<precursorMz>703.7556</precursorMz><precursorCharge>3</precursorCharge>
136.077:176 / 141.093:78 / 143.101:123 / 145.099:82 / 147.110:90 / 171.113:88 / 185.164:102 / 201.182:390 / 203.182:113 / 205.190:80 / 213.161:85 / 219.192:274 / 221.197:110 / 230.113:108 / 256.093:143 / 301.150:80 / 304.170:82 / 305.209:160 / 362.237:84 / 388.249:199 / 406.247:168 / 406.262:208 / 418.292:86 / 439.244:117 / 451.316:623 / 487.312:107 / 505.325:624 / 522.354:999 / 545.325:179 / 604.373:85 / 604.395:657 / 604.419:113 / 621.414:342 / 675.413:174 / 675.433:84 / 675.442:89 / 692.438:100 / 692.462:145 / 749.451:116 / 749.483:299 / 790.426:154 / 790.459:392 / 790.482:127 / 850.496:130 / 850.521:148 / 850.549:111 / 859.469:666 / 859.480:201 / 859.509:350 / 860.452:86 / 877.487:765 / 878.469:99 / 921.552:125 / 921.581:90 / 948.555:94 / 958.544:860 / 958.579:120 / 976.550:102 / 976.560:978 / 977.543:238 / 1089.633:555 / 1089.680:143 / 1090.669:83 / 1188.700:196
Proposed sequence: (+304.21)-TVVADSVIVATGAVAK(+304.21) - 0.99
Mods: an iTRAQ 8-plex tag on the N-terminus and an iTRAQ 8-plex tag on K16
Precursor error: -10.3 ppm
Protein's organism: Arachis hypogaea
Residues whose order the peaks leave open: none
Explained peaks: 171.113 (int(VA)) | 185.164 (int(VI-CO)) | 213.161 (int(VI)) | 230.113 (int(ATG)) | 301.150 (int(ATGA)) | 305.209 (tag ion) | 406.262 (b1) | 451.316 (y1) | 487.312 (b2-H2O) | 505.325 (b2) | 522.354 (y2) | 604.395 (b3) | 621.414 (y3) | 675.433 (b4) | 692.462 (y4) | 749.483 (y5) | 790.459 (b5) | 850.521 (y6) | 859.480 (b6-H2O) | 877.487 (b6) | 921.581 (y7) | 958.544 (b7-H2O) | 976.560 (b7) | 1089.633 (b8) | 1188.700 (b9)

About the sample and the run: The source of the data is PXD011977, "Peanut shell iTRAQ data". Derived from Arachis hypogaea. Conditions of this sample: run type: fraction series; material: shell; extract: high-pH reversed-phase peptide fraction; itraq channels: mixed treatment conditions. Protease for the digest: trypsin. Run on TripleTOF 5600.